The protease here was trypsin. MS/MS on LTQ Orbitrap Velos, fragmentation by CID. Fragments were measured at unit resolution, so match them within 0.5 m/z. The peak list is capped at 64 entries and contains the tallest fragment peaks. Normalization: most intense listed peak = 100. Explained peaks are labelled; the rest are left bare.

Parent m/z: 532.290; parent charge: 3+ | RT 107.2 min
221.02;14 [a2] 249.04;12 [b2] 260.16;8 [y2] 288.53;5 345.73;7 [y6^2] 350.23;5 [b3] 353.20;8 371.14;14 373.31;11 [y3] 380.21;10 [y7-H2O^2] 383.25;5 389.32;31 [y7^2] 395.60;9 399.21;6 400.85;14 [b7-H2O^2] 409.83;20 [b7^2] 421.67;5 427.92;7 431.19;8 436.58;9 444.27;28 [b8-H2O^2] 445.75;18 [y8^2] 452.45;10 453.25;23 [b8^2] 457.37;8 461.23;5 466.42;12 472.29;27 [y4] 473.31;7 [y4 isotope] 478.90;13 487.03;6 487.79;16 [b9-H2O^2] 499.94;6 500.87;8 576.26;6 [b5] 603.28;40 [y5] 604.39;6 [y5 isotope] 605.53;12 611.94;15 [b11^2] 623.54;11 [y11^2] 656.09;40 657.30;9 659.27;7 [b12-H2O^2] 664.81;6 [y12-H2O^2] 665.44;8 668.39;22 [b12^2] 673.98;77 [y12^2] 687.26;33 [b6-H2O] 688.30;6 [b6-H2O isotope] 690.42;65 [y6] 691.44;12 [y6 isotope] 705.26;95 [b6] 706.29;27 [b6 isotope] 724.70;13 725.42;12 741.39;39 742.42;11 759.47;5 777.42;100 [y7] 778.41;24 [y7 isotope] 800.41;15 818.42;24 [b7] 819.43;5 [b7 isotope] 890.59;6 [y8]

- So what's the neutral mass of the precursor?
  It comes to 1593.848 Da, via (m/z − 1.00728) × 3.

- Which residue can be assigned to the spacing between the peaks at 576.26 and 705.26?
  The match is glutamate (E): gap 129.00, residue mass 129.04.

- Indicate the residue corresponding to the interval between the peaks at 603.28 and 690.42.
  The spacing of 87.14 matches serine (S), whose residue mass is 87.03.

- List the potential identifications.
  - TFTPEEISSMVLLK, 90%